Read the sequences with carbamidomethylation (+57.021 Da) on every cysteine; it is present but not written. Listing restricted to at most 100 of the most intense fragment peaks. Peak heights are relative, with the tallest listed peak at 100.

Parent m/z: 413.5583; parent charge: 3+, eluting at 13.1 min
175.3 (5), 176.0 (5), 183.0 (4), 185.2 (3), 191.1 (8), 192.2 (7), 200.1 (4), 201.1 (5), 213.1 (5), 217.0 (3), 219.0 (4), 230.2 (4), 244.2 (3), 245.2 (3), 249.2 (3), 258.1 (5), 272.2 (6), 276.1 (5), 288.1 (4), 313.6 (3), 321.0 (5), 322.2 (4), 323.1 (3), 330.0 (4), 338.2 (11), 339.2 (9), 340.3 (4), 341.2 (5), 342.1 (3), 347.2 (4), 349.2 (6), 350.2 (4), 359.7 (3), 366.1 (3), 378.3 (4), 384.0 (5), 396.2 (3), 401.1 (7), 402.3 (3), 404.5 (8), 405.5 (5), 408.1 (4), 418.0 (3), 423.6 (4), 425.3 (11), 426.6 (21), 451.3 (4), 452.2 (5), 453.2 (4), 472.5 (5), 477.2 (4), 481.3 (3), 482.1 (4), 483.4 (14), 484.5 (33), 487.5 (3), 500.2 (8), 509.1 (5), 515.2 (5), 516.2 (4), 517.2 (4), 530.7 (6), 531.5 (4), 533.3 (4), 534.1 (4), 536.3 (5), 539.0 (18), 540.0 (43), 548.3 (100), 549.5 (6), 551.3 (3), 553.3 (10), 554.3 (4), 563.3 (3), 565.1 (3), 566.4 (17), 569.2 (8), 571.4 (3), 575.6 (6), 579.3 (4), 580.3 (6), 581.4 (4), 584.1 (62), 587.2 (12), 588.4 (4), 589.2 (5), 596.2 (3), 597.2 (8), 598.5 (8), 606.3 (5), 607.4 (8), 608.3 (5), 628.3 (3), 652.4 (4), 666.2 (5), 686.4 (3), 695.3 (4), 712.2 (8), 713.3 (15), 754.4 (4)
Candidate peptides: {"RDEVSVQHIR": "99%"}
Matched intensity: 13%
Cleavages seen: 6 of 9
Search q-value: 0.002
Protein match: Tetratricopeptide repeat protein 19, mitochondrial (Ttc19, Q8CC21)
Position in protein: 342-351
Species: Mus musculus
Precursor neutral mass: 1237.653 Da
Residues whose order the peaks leave open: R1-D2, E3-V4, I9-R10
Fragment assignments: 288.1 [y2], 425.3 [y3], 553.3 [y4], 652.4 [y5], 484.5 [y8²⁺], 272.2 [b2], 500.2 [b4], 587.2 [b5], 686.4 [b6], 554.3 [y4 13C], 588.4 [b5 13C]

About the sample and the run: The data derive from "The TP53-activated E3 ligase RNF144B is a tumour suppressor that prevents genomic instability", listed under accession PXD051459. The origin of the sample is Mus musculus. Recorded for this sample: material: oncogene-expressing (E1A, HRas G12V) mouse embryonic fibroblasts; genotype: Rnf144b knockdown (shRNA); medium: DMEM with 10% FBS. Peptides were generated by digestion with trypsin. Instrument: Orbitrap Eclipse; fragmentation: HCD. Low-resolution MS/MS; allow 0.5 m/z on fragment masses.